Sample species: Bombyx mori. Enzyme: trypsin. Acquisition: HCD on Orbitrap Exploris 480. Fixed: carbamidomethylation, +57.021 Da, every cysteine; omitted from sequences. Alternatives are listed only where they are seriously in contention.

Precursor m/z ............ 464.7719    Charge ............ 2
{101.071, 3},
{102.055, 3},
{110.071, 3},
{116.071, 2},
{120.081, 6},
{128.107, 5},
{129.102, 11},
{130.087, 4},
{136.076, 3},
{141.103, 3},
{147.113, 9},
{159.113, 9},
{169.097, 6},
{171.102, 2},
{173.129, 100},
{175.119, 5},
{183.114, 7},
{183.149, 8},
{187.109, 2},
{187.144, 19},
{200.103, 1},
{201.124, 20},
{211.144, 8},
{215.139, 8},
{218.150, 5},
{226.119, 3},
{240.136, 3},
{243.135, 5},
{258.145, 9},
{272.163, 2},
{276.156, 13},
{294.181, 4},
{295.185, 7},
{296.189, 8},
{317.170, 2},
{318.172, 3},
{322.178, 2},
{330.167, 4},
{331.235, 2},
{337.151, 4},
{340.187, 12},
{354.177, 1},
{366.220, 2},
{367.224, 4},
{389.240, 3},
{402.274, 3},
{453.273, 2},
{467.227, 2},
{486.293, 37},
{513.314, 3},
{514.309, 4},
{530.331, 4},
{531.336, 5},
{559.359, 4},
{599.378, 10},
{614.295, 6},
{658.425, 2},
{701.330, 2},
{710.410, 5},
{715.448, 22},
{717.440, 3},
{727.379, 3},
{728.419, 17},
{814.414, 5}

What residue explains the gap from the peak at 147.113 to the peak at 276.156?
The interval measures 129.043 and matches glutamate (E), residue mass 129.043.

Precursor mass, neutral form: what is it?
927.529 Da [(m/z − 1.00728) × 2].

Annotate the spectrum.
147.113 [y1]; 276.156 [y2]; 389.240 [y3]; 486.293 [y4]; 599.378 [y5]; 728.419 [y6]; 201.124 [b2]; 330.167 [b3]; 129.102 [y1-H2O]; 130.087 [y1-NH3]; 258.145 [y2-H2O]; 710.410 [y6-H2O]; 183.114 [b2-H2O]; 173.129 [a2]; 183.149 [int. LP-CO]; 211.144 [int. LP]; 243.135 [int. LE]; 322.178 [int. ELP-H2O]; 340.187 [int. ELP]; 453.273 [int. LELP]; 102.055 [Imm-E]

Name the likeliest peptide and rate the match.
SLELPIEK
Posterior probability: 99%
Further peaks fit a co-eluting peptide: TIGVGLITR/2 at m/z 465.29, with 175.119 [y1]; 215.139 [b2]; 272.163 [b3]; 559.359 [y5]; 658.425 [y6]; 715.448 [y7]